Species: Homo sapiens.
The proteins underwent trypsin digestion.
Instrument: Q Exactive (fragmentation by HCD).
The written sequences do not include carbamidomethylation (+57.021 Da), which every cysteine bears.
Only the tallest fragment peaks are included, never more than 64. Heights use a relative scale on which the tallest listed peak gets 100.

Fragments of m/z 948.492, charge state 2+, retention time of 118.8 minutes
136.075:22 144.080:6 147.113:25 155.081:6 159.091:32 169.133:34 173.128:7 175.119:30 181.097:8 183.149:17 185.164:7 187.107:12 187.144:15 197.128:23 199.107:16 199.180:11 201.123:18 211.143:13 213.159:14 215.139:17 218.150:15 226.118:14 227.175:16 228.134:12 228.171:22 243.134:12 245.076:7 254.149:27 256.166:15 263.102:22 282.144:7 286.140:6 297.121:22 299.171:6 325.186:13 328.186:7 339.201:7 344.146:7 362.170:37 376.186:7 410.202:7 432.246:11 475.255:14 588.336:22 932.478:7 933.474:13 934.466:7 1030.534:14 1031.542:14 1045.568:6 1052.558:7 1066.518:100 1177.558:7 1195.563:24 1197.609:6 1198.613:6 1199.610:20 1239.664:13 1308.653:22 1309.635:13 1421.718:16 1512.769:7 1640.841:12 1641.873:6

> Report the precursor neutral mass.
Mass (neutral) 1894.969 Da, computed as (m/z − 1.00728) × 2.

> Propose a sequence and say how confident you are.
FDVILLEPPLEEYYR, confident, 99%

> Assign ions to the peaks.
imm. Y = 136.075, y1 = 175.119, b2 = 263.102, DVI internal = 328.186, b3 = 362.170, b4 = 475.255, b5 = 588.336, y8 = 1066.518, y9-18 = 1177.558, y9 = 1195.563, y10 = 1308.653, y11 = 1421.718